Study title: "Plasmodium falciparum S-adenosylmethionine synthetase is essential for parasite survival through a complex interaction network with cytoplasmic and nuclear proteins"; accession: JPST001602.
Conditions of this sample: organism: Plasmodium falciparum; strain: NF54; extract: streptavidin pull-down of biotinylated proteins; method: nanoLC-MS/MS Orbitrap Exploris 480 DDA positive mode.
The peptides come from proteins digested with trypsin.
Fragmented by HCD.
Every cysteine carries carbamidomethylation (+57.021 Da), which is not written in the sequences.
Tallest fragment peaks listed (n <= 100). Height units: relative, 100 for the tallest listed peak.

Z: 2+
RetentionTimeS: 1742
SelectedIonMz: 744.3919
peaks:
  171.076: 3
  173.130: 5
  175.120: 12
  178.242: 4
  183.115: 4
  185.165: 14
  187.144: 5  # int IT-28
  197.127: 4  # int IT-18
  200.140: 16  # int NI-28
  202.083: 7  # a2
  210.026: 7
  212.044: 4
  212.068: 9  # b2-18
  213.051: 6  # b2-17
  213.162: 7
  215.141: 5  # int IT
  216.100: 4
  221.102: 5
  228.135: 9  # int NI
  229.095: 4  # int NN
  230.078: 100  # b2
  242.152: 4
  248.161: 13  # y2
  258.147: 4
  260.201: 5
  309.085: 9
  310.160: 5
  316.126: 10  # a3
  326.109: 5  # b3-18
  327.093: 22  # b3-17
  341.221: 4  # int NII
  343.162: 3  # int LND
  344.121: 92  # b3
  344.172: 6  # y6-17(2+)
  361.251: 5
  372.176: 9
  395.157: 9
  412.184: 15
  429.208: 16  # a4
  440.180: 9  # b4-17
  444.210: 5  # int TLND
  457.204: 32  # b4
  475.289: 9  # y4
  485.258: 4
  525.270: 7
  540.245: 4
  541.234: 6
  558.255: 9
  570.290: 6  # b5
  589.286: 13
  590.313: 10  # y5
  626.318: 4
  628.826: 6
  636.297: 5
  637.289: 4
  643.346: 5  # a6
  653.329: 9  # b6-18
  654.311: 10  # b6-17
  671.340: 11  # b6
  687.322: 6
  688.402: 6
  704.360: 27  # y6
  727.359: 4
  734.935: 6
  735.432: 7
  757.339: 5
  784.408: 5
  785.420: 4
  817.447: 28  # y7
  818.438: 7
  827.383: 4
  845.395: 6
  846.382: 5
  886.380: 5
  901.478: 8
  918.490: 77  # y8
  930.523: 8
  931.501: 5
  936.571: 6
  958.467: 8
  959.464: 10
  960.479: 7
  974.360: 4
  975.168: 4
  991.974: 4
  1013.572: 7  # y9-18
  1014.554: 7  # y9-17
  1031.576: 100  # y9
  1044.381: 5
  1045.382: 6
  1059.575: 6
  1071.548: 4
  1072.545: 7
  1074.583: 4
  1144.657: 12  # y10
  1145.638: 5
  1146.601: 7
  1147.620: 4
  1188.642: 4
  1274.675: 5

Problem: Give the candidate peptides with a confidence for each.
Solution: DNNIITLNDNITK
Chance of being right: 99%
Also possible: none

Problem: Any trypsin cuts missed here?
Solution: None.

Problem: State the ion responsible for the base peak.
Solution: The annotation at m/z 1031.576 is y9, which stands for the last 9 residues (ITLNDNITK), charge 1+.